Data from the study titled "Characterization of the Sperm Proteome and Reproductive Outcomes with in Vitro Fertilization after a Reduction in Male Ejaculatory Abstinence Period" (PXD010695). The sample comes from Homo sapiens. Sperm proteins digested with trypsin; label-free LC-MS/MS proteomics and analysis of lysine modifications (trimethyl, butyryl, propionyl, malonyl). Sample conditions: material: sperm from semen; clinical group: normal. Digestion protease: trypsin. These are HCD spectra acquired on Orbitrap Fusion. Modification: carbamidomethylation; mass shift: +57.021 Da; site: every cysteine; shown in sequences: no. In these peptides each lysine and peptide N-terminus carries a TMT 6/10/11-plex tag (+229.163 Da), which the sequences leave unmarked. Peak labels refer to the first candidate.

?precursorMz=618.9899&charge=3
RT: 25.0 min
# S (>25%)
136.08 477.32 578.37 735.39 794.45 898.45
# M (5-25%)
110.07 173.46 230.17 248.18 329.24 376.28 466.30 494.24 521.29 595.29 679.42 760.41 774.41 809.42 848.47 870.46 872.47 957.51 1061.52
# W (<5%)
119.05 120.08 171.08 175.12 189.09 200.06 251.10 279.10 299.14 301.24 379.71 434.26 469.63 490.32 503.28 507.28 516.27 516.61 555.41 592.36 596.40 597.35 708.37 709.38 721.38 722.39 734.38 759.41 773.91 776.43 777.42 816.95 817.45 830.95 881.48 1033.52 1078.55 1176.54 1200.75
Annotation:
120.08 Imm-F
136.08 Imm-Y
230.17 intact tag
251.10 int. DY-CO
279.10 int. DY
376.28 y1
434.26 b2
477.32 y2
503.28 b3-H2O
521.29 b3
578.37 y3
679.42 y4
735.39 b5
776.43 y5-H2O
777.42 y5-NH3
794.45 y5
870.46 a6
898.45 b6
957.51 y6
1033.52 a7
1061.52 b7
1176.54 b8
Possible identities:
#1 GFSVDYYN(deam)TTTK [almost certain, 99%]
Modifications: deamidation on N8 | Elemental formula: C79[13C]8H129N15[15N]2O27 | Precursor mass error: +1.4 ppm | Intensity explained: 70% | Bonds covered: 9 of 11 | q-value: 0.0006 | Protein match: A-kinase anchor protein 3 (AKAP3, O75969) | Organism: Homo sapiens | Order not shown by the fragments: G1-F2, V4-D5